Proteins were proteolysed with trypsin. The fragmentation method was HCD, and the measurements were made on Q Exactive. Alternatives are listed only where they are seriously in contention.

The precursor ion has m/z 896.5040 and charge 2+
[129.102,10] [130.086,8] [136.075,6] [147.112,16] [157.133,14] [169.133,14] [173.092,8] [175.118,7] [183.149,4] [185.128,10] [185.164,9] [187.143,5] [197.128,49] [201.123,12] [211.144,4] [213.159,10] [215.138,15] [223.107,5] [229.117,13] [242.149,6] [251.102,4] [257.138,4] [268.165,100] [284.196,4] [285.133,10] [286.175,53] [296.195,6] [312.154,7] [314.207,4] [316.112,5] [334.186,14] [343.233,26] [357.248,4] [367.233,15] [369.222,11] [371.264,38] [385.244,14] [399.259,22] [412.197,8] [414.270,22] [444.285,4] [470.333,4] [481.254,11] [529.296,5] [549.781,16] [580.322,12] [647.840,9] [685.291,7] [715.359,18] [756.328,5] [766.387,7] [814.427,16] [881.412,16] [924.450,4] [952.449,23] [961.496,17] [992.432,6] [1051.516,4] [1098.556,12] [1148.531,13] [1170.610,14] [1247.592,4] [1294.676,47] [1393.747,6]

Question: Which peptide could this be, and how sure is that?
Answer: LTAIVPVHFVGEDAPVK (0.99)

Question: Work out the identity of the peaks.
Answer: {"147.112": "y1", "343.233": "y3", "414.270": "y4", "529.296": "y5", "715.359": "y7", "814.427": "y8", "961.496": "y9", "481.254": "y9²⁺", "1098.556": "y10", "549.781": "y10²⁺", "1294.676": "y12", "647.840": "y12²⁺", "1393.747": "y13", "215.138": "b2", "286.175": "b3", "399.259": "b4", "129.102": "y1-H2O", "130.086": "y1-NH3", "197.128": "b2-H2O", "268.165": "b3-H2O", "187.143": "a2", "371.264": "a4", "157.133": "AI-CO internal", "173.092": "TA internal", "185.128": "AI internal", "185.164": "IV-CO internal", "213.159": "IV internal", "257.138": "HF-CO internal", "284.196": "AIV internal", "285.133": "HF internal", "296.195": "VPV internal", "316.112": "EDA internal", "334.186": "PVH internal", "385.244": "TAIV internal", "580.322": "PVHFV internal"}

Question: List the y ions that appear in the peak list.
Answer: y1, y3, y4, y5, y7, y8, y9, y10, y12 and y13.